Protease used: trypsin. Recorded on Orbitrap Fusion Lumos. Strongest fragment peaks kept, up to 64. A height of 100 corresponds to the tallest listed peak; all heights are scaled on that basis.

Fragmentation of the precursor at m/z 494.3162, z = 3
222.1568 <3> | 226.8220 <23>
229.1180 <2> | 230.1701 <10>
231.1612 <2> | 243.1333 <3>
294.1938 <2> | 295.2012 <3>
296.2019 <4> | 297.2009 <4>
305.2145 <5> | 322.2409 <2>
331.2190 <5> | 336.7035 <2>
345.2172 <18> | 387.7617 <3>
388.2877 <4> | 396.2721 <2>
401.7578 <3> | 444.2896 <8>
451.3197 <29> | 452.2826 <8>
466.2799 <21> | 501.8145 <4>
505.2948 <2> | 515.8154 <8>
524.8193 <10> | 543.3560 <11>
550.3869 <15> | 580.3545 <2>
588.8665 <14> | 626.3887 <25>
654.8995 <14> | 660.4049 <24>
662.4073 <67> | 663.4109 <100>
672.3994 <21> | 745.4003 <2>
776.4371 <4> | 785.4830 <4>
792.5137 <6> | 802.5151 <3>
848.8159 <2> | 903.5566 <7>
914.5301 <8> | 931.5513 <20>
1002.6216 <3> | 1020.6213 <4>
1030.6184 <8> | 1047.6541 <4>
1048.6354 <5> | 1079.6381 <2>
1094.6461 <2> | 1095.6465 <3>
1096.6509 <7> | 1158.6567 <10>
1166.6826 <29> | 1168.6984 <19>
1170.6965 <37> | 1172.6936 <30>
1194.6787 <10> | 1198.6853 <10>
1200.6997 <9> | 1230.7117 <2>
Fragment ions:
y1 +K[TMTpro]: 451.3197
y2 +V: 550.3869
y4 +IE: 792.5137
y6 +VE: 1020.6213
b1²⁺ +[TMTpro]-R: 231.1612
b3²⁺ +VE: 345.2172
b4 +I: 802.5151
b4²⁺: 401.7578
b5 +E: 931.5513
b5²⁺: 466.2799
b6 +V: 1030.6184
b6²⁺: 515.8154
y3-NH3: 662.4073
y6-H2O: 1002.6216
y6-H2O²⁺: 501.8145
b2-NH3: 543.3560
b3-NH3: 672.3994
b3-NH3²⁺: 336.7035
b4-NH3: 785.4830
b5-NH3: 914.5301
a5: 903.5566
intact tag: 305.2145
Proposed peptide: [TMTpro]-RVEIEVK[TMTpro]
Confidence in the match: 65%
Neutral mass: 1479.927 Da